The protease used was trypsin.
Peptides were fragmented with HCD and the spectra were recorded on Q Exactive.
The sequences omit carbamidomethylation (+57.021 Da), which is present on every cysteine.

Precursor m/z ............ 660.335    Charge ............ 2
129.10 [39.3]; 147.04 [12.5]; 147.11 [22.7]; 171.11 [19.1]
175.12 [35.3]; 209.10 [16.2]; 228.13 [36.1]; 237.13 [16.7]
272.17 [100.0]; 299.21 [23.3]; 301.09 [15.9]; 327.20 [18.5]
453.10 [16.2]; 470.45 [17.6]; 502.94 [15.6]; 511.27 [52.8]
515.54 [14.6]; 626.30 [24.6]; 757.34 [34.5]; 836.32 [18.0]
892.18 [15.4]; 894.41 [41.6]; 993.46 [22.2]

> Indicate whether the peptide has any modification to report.
Modifications to report: none.

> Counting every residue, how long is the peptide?
Length: 12 residues.

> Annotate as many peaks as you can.
- y4, 511.27
- y7, 894.41
- b3, 228.13
- y1, 175.12
- y6, 757.34
- y5, 626.30
- a4, 299.21
- y8, 993.46
- b2, 171.11
- b4, 327.20
- int. VH, 237.13

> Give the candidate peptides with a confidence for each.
{"GLGVVHMDHQAR": "99%"}

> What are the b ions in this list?
b2, b3 and b4.

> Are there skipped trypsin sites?
Count: 0.

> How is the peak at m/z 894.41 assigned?
Ion y7 is the peak at m/z 894.41: the last 7 residues (HMDHQAR), charge 1+.